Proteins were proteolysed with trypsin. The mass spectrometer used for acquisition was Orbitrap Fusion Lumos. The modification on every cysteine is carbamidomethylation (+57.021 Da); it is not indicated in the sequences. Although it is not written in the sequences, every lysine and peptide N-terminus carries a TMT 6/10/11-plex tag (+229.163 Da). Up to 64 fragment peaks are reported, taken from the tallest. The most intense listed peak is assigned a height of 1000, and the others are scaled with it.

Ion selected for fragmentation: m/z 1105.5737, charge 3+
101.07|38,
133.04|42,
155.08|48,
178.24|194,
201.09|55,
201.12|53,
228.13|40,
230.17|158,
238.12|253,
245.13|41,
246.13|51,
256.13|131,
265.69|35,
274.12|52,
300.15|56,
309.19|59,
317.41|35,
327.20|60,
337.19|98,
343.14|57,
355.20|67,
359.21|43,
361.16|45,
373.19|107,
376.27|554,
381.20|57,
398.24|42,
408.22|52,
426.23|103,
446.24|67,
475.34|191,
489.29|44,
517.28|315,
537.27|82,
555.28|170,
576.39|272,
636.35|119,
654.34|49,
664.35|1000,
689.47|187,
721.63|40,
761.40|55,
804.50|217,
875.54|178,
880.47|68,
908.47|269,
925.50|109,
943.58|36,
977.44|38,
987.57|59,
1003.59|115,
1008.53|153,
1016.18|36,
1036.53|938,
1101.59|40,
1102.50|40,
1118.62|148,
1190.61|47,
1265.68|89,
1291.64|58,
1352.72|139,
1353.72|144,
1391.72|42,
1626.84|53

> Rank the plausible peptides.
ESAFPFQPGTVAEVCISFDQADLTVK
Chance of being right: 0.99

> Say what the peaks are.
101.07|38 [immonium Q],
133.04|42 [immonium C(cam)],
155.08|48 [int PG],
178.24|194 [unknown],
201.09|55 [int AE],
201.12|53 [int TV],
228.13|40 [unknown],
230.17|158 [cleaved tag],
238.12|253 [int PGT-H2O],
245.13|41 [int FP],
246.13|51 [int CI-CO],
256.13|131 [int PGT],
265.69|35 [unknown],
274.12|52 [int CI],
300.15|56 [int VAE],
309.19|59 [unknown],
317.41|35 [unknown],
327.20|60 [unknown],
337.19|98 [unknown],
343.14|57 [int CIS-H2O],
355.20|67 [int PGTV],
359.21|43 [b1],
361.16|45 [int CIS],
373.19|107 [int PFQ],
376.27|554 [y1],
381.20|57 [unknown],
398.24|42 [unknown],
408.22|52 [unknown],
426.23|103 [int PGTVA],
446.24|67 [b2],
475.34|191 [y2],
489.29|44 [a3],
517.28|315 [b3],
537.27|82 [unknown],
555.28|170 [int PGTVAE],
576.39|272 [y3],
636.35|119 [a4],
654.34|49 [unknown],
664.35|1000 [b4],
689.47|187 [y4],
721.63|40 [unknown],
761.40|55 [b5],
804.50|217 [y5],
875.54|178 [y6],
880.47|68 [a6],
908.47|269 [b6],
925.50|109 [unknown],
943.58|36 [unknown],
977.44|38 [unknown],
987.57|59 [unknown],
1003.59|115 [y7],
1008.53|153 [a7],
1016.18|36 [unknown],
1036.53|938 [b7],
1101.59|40 [y8-NH3],
1102.50|40 [unknown],
1118.62|148 [y8],
1190.61|47 [b9],
1265.68|89 [y9],
1291.64|58 [b10],
1352.72|139 [y10],
1353.72|144 [y10 isotope],
1391.72|42 [unknown],
1626.84|53 [unknown]

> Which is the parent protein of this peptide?
Galectin (LGALS1, A0ABI8A295), residues 140 to 165.

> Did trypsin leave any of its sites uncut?
Missed cleavages: none.

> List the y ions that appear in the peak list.
y1, y2, y3, y4, y5, y6, y7, y8, y9 and y10.